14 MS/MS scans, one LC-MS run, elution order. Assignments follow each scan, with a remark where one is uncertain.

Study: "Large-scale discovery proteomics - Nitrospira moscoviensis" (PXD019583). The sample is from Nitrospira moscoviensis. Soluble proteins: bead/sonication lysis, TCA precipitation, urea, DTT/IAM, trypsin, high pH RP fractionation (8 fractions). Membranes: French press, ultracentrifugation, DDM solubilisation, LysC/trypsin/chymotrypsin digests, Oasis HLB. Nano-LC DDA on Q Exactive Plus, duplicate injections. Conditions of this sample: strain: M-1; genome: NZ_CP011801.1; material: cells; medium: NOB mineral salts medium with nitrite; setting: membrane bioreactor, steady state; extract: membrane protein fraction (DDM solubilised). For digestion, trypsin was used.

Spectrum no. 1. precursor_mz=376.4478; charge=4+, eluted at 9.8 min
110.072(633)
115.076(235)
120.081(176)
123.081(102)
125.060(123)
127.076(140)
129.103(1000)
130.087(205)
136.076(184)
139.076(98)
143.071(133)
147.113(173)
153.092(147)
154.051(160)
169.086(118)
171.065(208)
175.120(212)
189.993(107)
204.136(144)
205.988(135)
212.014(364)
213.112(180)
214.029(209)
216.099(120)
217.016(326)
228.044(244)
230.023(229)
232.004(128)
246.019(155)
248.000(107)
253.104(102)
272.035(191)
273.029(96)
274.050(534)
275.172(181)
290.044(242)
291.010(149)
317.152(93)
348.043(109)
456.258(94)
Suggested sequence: SM[+15.9949]TKSQIADHLAGK
Confidence: low
Precursor neutral mass: 1501.762 Da
What each peak is:
ion	m/z
y1	147.113
y2	204.136
y3	275.172
y1-H2O	129.103
y1-NH3	130.087
imm. H	110.072

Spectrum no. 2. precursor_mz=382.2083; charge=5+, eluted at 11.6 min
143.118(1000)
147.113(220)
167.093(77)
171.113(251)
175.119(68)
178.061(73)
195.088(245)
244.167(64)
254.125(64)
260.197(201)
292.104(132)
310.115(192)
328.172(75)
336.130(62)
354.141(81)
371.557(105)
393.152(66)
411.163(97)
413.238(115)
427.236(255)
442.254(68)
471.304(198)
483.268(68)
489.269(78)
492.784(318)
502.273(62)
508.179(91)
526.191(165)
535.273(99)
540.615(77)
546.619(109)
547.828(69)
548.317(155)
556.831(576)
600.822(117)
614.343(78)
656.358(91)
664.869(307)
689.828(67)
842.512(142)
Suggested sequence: VAVDGHTDNRPIRSELK
Confidence: very high
Mods: none | Monoisotopic mass: 1906.0021 Da | Mass error: +1.6 ppm | Precursor neutral mass: 1906.005 Da
What each peak is:
ion	m/z
y1	147.113
y2	260.197
y7	842.512
y9^2+	556.831
y9^3+	371.557
y10^2+	614.343
y11^2+	664.869
y12^3+	489.269
y14^3+	546.619
b2	171.113
y9-H2O^2+	547.828
y9-NH3^2+	548.317
y11-NH3^2+	656.358
a2	143.118
internal GH-CO	167.093
internal GH	195.088
internal DGH	310.115
internal HTD-H2O	336.130
internal HTD	354.141
internal DGHT	411.163

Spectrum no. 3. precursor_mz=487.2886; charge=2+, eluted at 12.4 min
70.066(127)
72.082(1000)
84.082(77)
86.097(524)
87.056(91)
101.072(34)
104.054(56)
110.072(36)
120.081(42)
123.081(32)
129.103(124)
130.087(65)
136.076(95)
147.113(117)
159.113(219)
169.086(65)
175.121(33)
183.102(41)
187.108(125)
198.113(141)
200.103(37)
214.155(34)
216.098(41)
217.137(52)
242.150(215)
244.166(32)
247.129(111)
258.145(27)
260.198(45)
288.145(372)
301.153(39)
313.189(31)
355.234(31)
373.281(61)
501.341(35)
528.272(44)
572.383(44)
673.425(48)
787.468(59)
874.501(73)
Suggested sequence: VSNTAQLLK
Confidence: very high
Mods: none | Monoisotopic mass: 972.5604 Da | Mass error: +2.3 ppm | Precursor neutral mass: 972.563 Da
What each peak is:
ion	m/z
y1	147.113
y2	260.198
y3	373.281
y4	501.341
y5	572.383
y6	673.425
y7	787.468
y8	874.501
b2	187.108
b3	301.153
y1-H2O	129.103
y1-NH3	130.087
a2	159.113
internal AQ	200.103
internal QL-CO	214.155
internal NT	216.098
internal QL	242.150
internal AQL	313.189
internal QLL	355.234
imm. V	72.082
imm. K-NH3	84.082
imm. L/I	86.097
imm. N	87.056
imm. Q	101.072

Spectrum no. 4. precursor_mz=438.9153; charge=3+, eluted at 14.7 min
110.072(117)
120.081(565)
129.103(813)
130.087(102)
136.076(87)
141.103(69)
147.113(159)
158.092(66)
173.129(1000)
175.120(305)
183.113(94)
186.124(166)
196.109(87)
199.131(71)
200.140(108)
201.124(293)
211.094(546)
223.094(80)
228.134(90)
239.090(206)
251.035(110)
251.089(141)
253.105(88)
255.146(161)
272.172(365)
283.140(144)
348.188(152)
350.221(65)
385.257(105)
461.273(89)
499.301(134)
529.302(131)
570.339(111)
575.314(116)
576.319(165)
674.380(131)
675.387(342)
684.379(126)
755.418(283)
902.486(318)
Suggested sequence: INGKFANANIPR
Confidence: very high
Mods: none | Monoisotopic mass: 1313.7204 Da | Mass error: +2.8 ppm | Precursor neutral mass: 1313.724 Da
What each peak is:
ion	m/z
y1	175.120
y2	272.172
y3	385.257
y4	499.301
y5	570.339
y6	684.379
y7	755.418
y8	902.486
b2	228.134
y1-NH3	158.092
y2-NH3	255.146
a2	200.140
imm. F	120.081

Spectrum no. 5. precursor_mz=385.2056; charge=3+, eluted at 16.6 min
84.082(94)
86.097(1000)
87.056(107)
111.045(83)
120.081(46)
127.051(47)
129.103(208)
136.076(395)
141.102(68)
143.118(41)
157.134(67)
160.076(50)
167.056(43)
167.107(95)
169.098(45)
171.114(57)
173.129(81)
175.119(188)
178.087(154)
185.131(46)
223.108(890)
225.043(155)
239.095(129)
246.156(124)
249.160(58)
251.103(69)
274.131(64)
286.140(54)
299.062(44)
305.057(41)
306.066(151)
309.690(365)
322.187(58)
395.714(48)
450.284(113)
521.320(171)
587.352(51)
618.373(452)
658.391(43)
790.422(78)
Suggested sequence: SYIGDPAKFR
Confidence: moderate
Not ruled out: SYLGDPAKFR [very low]
Leucine and isoleucine cannot be told apart here.
Precursor neutral mass: 1152.595 Da
What each peak is (first sequence):
ion	m/z
y1	175.119
y2	322.187
y3	450.284
y4	521.320
y5	618.373
y5^2+	309.690
y7	790.422
y7^2+	395.714
b2	251.103
a2	223.108
internal PA-CO	141.102
internal IG-CO	143.118
internal PA	169.098
internal IG	171.114
internal IGD	286.140
imm. K-NH3	84.082
imm. L/I	86.097
imm. F	120.081
imm. Y	136.076

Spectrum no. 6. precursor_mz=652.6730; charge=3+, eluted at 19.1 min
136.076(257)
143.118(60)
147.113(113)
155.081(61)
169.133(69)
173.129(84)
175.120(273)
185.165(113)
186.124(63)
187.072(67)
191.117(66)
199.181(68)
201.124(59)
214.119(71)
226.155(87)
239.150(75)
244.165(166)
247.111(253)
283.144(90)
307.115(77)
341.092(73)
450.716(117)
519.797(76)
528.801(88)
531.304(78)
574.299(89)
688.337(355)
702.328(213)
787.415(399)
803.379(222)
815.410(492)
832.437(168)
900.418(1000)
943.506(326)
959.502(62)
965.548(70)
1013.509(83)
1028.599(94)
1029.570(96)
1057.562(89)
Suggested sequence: VREEMGIKLPDNGENVR
Confidence: very high
Mods: none | Monoisotopic mass: 1954.9895 Da | Mass error: +3.9 ppm | Precursor neutral mass: 1954.997 Da
What each peak is:
ion	m/z
y1	175.120
y5	574.299
y6	688.337
y7	803.379
y8	900.418
y8^2+	450.716
y9	1013.509
b6	702.328
b7	815.410
b8	943.506
b9^2+	528.801
b2-NH3	239.150
b9-H2O^2+	519.797
a7	787.415
internal NV-CO	186.124
internal GE	187.072
internal NV	214.119

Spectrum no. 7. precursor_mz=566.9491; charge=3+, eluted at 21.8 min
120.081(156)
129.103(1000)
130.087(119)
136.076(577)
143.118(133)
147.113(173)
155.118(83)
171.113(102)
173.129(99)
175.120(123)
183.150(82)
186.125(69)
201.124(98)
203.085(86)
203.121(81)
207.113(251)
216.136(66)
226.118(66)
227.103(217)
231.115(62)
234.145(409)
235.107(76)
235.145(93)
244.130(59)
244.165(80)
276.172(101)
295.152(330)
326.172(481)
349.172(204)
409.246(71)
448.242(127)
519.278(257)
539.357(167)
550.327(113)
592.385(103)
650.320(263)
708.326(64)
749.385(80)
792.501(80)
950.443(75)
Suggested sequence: AYTKDELEVMAVDSK
Confidence: very high
Mods: none | Monoisotopic mass: 1697.8182 Da | Mass error: +4.3 ppm | Precursor neutral mass: 1697.825 Da
What each peak is:
ion	m/z
y1	147.113
y2	234.145
y3	349.172
y4	448.242
y5	519.278
y6	650.320
y7	749.385
b2	235.107
b6	708.326
b8	950.443
y1-H2O	129.103
y1-NH3	130.087
y2-H2O	216.136
a2	207.113
imm. Y	136.076

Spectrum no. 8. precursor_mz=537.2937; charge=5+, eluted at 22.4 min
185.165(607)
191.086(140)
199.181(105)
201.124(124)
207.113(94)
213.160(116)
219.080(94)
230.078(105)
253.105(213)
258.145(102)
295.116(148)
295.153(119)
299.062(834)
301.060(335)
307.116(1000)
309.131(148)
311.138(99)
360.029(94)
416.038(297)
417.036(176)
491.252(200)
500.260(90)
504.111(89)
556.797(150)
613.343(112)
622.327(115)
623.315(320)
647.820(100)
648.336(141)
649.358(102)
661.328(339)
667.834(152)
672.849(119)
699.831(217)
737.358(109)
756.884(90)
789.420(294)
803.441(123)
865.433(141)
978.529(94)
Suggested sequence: NAKQYHVGTLILVGADNVKGNEVSR
Confidence: high
Mods: none | Monoisotopic mass: 2681.4249 Da | Mass error: +2.7 ppm | Precursor neutral mass: 2681.432 Da
What each peak is:
ion	m/z
y6	661.328
y7	789.420
y12^2+	623.315
y13^2+	672.849
b9^2+	500.260
b10^2+	556.797
b11^2+	613.343
b9-H2O^2+	491.252
internal VGT	258.145

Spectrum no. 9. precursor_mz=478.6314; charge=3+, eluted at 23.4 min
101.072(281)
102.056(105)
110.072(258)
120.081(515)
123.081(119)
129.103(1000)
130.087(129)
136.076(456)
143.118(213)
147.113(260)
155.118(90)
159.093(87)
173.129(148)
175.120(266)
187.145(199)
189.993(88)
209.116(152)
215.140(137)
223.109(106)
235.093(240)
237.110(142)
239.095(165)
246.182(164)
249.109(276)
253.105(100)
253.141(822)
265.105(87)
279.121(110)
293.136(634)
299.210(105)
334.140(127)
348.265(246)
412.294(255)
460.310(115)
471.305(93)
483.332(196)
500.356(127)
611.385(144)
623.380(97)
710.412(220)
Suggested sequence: KAVLAQLSYTIVK
Confidence: very high
Mods: none | Monoisotopic mass: 1432.8654 Da | Mass error: +4.9 ppm | Precursor neutral mass: 1432.872 Da
What each peak is:
ion	m/z
y1	147.113
y2	246.182
y4	460.310
y5	623.380
y6	710.412
b3	299.210
b4	412.294
b5	483.332
b6	611.385
y1-H2O	129.103
y1-NH3	130.087
imm. Q	101.072
imm. Y	136.076

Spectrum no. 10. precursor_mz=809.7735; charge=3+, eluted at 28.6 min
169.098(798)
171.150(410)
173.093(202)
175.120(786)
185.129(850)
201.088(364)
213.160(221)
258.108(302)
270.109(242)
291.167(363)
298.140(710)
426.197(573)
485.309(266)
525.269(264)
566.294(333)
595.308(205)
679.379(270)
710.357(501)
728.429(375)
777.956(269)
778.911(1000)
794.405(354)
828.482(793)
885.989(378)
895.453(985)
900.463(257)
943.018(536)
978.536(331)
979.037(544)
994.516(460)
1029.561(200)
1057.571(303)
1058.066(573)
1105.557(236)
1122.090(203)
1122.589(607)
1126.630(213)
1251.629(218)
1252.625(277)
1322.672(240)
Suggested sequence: IAEGTANDTVQAIIINGGTGISRR
Confidence: high
Mods: none | Monoisotopic mass: 2426.2877 Da | Mass error: +4.5 ppm | Precursor neutral mass: 2426.299 Da
What each peak is:
ion	m/z
y1	175.120
y14^2+	728.429
y15^2+	777.956
y16^2+	828.482
y17^2+	885.989
y18^2+	943.018
y19^2+	978.536
y21^2+	1057.571
y22^2+	1122.090
b2	185.129
y9-NH3	900.463
y11-NH3	1126.630
b6-H2O	525.269
internal AEG	258.108
y19^2+ 13C	979.037
y21^2+ 13C	1058.066

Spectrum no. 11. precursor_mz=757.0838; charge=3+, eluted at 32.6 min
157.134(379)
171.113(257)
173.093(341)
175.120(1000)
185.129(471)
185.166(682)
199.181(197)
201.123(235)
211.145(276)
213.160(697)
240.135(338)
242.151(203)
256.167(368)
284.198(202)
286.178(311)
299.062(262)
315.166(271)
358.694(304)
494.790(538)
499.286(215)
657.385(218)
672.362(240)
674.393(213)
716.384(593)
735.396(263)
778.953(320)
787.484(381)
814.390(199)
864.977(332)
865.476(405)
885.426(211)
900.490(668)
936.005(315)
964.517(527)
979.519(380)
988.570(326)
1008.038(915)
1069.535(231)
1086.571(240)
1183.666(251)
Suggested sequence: VLVSAGPTQEALDPVRFLSNR
Confidence: high
Mods: none | Monoisotopic mass: 2268.2226 Da | Mass error: +3.1 ppm | Precursor neutral mass: 2268.230 Da
What each peak is:
ion	m/z
y1	175.120
y8	988.570
y8^2+	494.790
y17^2+	936.005
y18^2+	979.519
b2	213.160
y9-NH3	1086.571
b10-H2O	964.517
a2	185.166
internal LSN	315.166

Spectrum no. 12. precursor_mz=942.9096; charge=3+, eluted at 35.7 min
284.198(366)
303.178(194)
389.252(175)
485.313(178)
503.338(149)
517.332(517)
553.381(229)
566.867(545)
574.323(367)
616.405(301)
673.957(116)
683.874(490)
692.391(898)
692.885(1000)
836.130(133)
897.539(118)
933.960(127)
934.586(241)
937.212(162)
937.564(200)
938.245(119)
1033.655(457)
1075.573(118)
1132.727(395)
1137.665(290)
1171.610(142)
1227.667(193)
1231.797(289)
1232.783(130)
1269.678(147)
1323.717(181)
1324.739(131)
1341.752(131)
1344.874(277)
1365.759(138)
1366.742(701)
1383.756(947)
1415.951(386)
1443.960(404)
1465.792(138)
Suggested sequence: GLLIRPLGNVVVLVPPLSVSREELTR
Confidence: high
Mods: none | Monoisotopic mass: 2825.6855 Da | Mass error: +7.6 ppm | Precursor neutral mass: 2825.707 Da
What each peak is:
ion	m/z
y3	389.252
y12	1383.756
y12^2+	692.391
y16^2+	897.539
y21^2+	1137.665
b3	284.198
b5	553.381
b9	934.586
b10	1033.655
b10^2+	517.332
b11	1132.727
b11^2+	566.867
b12	1231.797
b12^2+	616.405
b13	1344.874
b14	1443.960
y11-NH3	1269.678
y12-H2O	1365.759
y12-NH3	1366.742
y12-NH3^2+	683.874
y13-NH3	1465.792
a14	1415.951

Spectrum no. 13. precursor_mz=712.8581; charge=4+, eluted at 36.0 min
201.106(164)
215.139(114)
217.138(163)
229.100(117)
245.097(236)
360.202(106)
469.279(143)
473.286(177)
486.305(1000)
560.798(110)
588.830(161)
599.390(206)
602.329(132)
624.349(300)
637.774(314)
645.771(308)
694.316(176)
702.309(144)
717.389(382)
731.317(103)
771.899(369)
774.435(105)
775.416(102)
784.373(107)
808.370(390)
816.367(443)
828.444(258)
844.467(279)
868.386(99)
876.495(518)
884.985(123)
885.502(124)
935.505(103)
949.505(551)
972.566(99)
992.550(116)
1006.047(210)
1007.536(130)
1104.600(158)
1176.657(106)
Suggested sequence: GRWEM[+15.9949]AHYQDLLDIPMYNIPTIR
Confidence: low
Not ruled out: GRWEMAHYQDLLDIPM[+15.9949]YNIPTIR [low]
Positional isomers that this scan does not fully resolve.
Precursor neutral mass: 2847.403 Da
What each peak is (first sequence):
ion	m/z
y4	486.305
y5	599.390
y7	876.495
y8	1007.536
b10^2+	645.771
b11^2+	702.309
b13^2+	816.367
y4-NH3	469.279
y14-H2O^2+	828.444

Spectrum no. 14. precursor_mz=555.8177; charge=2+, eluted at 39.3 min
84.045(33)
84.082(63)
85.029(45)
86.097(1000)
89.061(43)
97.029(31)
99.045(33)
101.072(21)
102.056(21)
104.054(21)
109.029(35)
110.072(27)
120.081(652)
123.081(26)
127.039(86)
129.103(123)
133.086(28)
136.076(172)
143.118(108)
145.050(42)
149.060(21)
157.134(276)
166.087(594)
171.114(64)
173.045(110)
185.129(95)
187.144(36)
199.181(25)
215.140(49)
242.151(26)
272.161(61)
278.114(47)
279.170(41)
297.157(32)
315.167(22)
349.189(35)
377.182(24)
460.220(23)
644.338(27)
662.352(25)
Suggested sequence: AIYGGVTLGLF
Confidence: high
Mods: none | Monoisotopic mass: 1109.6121 Da | Mass error: +7.9 ppm | Precursor neutral mass: 1109.621 Da
What each peak is:
ion	m/z
y1	166.087
y2	279.170
b2	185.129
b7	662.352
b7-H2O	644.338
a2	157.134
internal LG-CO	143.118
internal LG	171.114
internal TL-CO	187.144
internal TL	215.140
internal TLG	272.161
internal YGG	278.114
internal GGVT	315.167
internal YGGV	377.182
imm. L/I	86.097
imm. F	120.081
imm. Y	136.076